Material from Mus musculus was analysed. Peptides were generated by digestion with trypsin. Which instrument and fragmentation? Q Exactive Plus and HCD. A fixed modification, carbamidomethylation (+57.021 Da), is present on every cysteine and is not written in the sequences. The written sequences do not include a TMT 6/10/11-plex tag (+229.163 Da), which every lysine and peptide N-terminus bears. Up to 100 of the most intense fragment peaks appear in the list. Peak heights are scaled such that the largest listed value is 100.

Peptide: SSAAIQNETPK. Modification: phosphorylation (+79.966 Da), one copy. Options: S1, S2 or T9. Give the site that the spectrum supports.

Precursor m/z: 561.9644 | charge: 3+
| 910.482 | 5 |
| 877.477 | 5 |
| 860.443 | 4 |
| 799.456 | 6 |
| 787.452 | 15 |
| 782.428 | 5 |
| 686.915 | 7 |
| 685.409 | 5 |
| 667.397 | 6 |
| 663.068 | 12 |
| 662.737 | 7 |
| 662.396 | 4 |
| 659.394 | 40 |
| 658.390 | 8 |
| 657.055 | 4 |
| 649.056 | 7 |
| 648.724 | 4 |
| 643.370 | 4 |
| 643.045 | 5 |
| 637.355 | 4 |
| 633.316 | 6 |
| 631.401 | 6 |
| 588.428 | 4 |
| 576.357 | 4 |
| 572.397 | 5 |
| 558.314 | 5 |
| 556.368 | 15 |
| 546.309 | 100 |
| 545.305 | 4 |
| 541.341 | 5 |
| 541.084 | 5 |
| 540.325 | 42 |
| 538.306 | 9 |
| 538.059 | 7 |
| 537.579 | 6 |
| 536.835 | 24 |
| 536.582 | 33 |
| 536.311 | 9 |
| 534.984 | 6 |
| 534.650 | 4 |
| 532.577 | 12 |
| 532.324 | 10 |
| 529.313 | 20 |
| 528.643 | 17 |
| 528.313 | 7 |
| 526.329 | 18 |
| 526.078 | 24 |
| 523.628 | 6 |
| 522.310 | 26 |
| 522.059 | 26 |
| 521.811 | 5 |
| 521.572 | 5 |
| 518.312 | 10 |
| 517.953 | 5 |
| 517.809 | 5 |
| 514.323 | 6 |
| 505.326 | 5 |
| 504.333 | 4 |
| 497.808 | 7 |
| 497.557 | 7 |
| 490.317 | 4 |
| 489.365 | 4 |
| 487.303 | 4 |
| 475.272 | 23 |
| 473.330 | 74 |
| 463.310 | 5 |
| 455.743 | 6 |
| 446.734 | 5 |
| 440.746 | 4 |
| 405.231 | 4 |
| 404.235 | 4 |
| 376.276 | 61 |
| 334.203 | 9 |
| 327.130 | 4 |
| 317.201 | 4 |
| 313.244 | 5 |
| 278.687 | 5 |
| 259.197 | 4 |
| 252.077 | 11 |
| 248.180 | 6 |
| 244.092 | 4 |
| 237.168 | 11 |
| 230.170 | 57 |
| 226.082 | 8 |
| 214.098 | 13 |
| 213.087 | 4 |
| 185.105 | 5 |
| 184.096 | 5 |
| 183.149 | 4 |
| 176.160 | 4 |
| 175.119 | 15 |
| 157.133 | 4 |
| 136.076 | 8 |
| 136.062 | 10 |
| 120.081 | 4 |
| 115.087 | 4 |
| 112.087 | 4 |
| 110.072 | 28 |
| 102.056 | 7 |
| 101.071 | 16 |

Judged by b3 at 475.272, b4 at 546.309 and b5 at 659.394, the fit is to T9 and not to S2. Localization to T9 is in line with b3 at 475.272, b4 at 546.309 and b5 at 659.394; localization to S1 is not. T9 is the site: SSAAIQNET[Phospho]PK.

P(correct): 99%
Fragment assignments: 546.31: b4; 473.33: y2; 376.28: y1; 230.17: tag ion; 659.39: b5; 475.27: b3; 101.07: imm Q; 787.45: b6; 556.37: y3-H3PO4; 237.17: y2^2; 518.31: a4; 102.06: imm E; 631.40: a5; 799.46: y5-H3PO4; 685.41: y4-H3PO4; 278.69: y3-H3PO4^2; 317.20: b1; 404.24: b2